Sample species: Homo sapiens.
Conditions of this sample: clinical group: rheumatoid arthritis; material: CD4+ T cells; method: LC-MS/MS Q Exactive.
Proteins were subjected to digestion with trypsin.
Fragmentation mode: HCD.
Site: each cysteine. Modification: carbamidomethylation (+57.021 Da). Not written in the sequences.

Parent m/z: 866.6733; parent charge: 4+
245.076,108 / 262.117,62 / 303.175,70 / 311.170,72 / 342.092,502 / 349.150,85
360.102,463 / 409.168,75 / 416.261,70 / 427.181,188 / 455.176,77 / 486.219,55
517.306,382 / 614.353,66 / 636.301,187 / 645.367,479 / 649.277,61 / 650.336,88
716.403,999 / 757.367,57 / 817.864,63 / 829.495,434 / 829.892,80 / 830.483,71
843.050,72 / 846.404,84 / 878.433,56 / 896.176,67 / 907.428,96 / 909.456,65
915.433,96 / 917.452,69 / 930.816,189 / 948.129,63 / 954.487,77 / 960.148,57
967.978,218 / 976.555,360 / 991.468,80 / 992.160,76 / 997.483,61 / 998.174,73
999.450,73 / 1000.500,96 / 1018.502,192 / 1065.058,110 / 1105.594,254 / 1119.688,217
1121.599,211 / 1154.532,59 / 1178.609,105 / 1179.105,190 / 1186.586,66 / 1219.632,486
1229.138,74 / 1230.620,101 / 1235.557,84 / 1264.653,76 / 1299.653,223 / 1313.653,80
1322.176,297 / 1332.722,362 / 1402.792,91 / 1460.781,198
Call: EDDLNSFNATDLKDLSSHQLNEFLAQTLQR as its M+1 isotope, 70%; alternatively EDDLNSFN(deam)ATDLKDLSSHQLNEFLAQTLQR, 15%; alternatively another sequence or form, 15%
Source protein: Leukotriene A-4 hydrolase (LTA4H, P09960)
Taxon: Homo sapiens
Precursor neutral mass: 3462.664 Da (M+1 peak)
Peak labels for the first candidate:
245.076,108 (b2+) / 262.117,62 (internal FN) / 303.175,70 (y2+) / 311.170,72 (n/a) / 342.092,502 (b3-H2O+) / 349.150,85 (internal NSF)
360.102,463 (b3+) / 409.168,75 (n/a) / 416.261,70 (y3+) / 427.181,188 (n/a) / 455.176,77 (b4-H2O+) / 486.219,55 (n/a)
517.306,382 (y4+) / 614.353,66 (n/a) / 636.301,187 (n/a) / 645.367,479 (y5+) / 649.277,61 (n/a) / 650.336,88 (n/a)
716.403,999 (y6+) / 757.367,57 (n/a) / 817.864,63 (n/a) / 829.495,434 (y7+) / 829.892,80 (n/a) / 830.483,71 (n/a)
843.050,72 (n/a) / 846.404,84 (n/a) / 878.433,56 (n/a) / 896.176,67 (n/a) / 907.428,96 (n/a) / 909.456,65 (n/a)
915.433,96 (n/a) / 917.452,69 (n/a) / 930.816,189 (n/a) / 948.129,63 (n/a) / 954.487,77 (n/a) / 960.148,57 (n/a)
967.978,218 (n/a) / 976.555,360 (y8+) / 991.468,80 (n/a) / 992.160,76 (n/a) / 997.483,61 (n/a) / 998.174,73 (n/a)
999.450,73 (n/a) / 1000.500,96 (y17++) / 1018.502,192 (n/a) / 1065.058,110 (n/a) / 1105.594,254 (y9+) / 1119.688,217 (n/a)
1121.599,211 (n/a) / 1154.532,59 (n/a) / 1178.609,105 (y20++) / 1179.105,190 (y20++ isotope) / 1186.586,66 (n/a) / 1219.632,486 (y10+)
1229.138,74 (y21++) / 1230.620,101 (n/a) / 1235.557,84 (b22-NH3++) / 1264.653,76 (y22++) / 1299.653,223 (n/a) / 1313.653,80 (n/a)
1322.176,297 (n/a) / 1332.722,362 (y11+) / 1402.792,91 (n/a) / 1460.781,198 (y12+)